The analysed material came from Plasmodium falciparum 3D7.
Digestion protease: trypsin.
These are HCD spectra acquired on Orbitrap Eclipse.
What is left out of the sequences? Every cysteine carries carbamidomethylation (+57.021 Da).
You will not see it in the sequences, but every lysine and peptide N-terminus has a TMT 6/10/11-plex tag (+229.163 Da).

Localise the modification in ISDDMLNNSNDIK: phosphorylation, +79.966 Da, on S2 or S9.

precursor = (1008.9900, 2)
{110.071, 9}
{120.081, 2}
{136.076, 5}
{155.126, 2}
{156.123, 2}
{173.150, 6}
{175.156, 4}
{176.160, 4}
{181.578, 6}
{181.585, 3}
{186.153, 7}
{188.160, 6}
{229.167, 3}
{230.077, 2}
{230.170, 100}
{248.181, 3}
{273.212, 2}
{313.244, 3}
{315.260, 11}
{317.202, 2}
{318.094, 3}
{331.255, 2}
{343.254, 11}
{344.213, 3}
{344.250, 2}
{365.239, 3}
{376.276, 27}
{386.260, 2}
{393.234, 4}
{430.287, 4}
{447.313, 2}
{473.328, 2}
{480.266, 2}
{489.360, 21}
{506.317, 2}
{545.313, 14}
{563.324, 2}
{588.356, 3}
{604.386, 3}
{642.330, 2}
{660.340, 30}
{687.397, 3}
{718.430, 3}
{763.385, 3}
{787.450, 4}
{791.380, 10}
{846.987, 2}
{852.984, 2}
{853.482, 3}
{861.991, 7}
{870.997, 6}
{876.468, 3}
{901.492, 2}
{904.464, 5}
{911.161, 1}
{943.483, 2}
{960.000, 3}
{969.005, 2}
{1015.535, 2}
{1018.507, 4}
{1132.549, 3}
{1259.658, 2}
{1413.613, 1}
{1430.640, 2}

b3 at 545.313, b4 at 660.340 and b5 at 791.380 can be explained by S9 but not by S2. Answer: S9 (ISDDMLNNS[Phospho]NDIK).

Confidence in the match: confident
Marked peaks: 230.077 = internal-ND, 230.170 = cleaved tag, 315.260 = a1, 318.094 = internal-SDD, 343.254 = b1, 376.276 = y1, 430.287 = b2, 489.360 = y2, 545.313 = b3, 604.386 = y3, 642.330 = b4-H2O, 660.340 = b4, 718.430 = y4, 763.385 = a5, 787.450 = y5-H3PO4, 791.380 = b5, 876.468 = a6, 901.492 = y6-H3PO4, 904.464 = b6, 960.000 = parent-H3PO4++, 1015.535 = y7-H3PO4, 1018.507 = b7, 1132.549 = b8, 1259.658 = y9-H3PO4, 1430.640 = b11-H3PO4